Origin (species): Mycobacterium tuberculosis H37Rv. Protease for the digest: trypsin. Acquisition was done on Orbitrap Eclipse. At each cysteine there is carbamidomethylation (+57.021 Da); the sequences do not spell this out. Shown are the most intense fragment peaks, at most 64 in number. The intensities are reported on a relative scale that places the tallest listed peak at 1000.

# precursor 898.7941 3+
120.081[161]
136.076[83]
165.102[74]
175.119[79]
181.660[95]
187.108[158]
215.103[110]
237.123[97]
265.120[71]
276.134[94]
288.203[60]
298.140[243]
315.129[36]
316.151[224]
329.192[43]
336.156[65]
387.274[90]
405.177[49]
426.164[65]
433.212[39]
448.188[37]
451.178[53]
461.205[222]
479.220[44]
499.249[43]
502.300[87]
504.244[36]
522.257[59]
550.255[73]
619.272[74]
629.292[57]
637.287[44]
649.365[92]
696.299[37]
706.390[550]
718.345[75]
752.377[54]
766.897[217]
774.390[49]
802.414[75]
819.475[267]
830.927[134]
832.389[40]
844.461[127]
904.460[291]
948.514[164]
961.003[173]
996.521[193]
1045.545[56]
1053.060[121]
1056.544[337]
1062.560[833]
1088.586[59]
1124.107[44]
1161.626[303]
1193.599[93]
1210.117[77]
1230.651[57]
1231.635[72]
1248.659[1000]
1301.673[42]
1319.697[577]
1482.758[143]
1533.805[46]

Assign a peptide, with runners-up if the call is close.
FQGDAALAIFGAPIEHPDGAGAALSAAR - confident, 99%

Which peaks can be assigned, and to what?
120.081: imm. F
175.119: y(1)
276.134: b(2)
315.129: internal GDAA
448.188: b(4)
766.897: y(16)^2
774.390: b(8)
802.414: y(17)^2
830.927: y(18)^2
844.461: y(10)
904.460: y(19)^2
961.003: y(20)^2
996.521: y(21)^2
1053.060: y(22)^2
1056.544: y(12)
1088.586: y(23)^2
1124.107: y(24)^2
1193.599: y(13)
1210.117: y(26)^2
Likely interfering peptide: DVTYASVNEIGFDVLR/2 at m/z 899.46, with b(2) 215.103, y(2) 288.203, b(3) 316.151, y(3) 387.274, y(4) 502.300, b(5) 550.255, b(6) 637.287, y(5) 649.365, y(6) 706.390, y(7) 819.475, y(8) 948.514, y(9) 1062.560, y(10) 1161.626, y(11) 1248.659, y(12) 1319.697, y(13) 1482.758